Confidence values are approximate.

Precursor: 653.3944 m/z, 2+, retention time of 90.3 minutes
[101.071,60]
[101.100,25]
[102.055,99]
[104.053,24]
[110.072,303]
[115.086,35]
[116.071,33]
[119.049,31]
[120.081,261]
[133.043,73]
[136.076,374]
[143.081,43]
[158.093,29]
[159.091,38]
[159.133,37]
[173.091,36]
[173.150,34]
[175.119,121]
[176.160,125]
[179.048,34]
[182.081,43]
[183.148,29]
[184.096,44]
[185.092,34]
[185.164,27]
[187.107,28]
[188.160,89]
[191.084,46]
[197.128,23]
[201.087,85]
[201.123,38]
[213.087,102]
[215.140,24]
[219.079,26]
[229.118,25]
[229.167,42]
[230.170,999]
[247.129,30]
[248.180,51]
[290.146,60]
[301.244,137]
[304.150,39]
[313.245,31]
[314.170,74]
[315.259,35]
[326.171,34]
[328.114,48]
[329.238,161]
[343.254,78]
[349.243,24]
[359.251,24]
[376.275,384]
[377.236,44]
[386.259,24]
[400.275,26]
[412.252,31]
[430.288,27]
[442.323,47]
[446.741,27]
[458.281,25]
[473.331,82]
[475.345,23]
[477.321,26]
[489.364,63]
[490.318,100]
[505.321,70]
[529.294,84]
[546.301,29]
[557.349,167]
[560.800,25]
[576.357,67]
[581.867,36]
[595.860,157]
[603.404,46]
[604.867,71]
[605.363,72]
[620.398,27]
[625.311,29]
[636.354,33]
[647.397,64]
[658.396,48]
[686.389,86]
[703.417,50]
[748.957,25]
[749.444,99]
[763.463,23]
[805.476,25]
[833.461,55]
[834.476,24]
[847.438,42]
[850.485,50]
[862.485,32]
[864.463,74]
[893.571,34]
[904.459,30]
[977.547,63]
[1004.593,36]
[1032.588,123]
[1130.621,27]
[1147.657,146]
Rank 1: (+229.16)-VLDEFK(+229.16)P (high, 98%)
Modified residues: a TMT 6/10/11-plex tag on the N-terminus and a TMT 6/10/11-plex tag on K6 | Calculated monoisotopic mass: 1304.7746 Da | Precursor mass error: -0.3 ppm | Bonds covered: 6 of 6 | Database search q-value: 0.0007
Identified fragments: 230.170 cleaved tag | 120.081 F immonium | 557.349 b(3) | 329.238 b(1) | 595.860 b(6)++ | 301.244 a(1) | 749.444 y(4) | 102.055 E immonium | 686.389 b(4) | 473.331 y(2) | 864.463 y(5) | 977.547 y(6) | 833.461 b(5) | 658.396 a(4) | 442.323 b(2) | 847.438 y(5)-NH3 | 116.071 y(1) | 620.398 y(3)

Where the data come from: Organism of origin: Canis lupus familiaris. The sample: material: cerebrospinal fluid. The sample was digested using trypsin. MS used: Q Exactive Plus.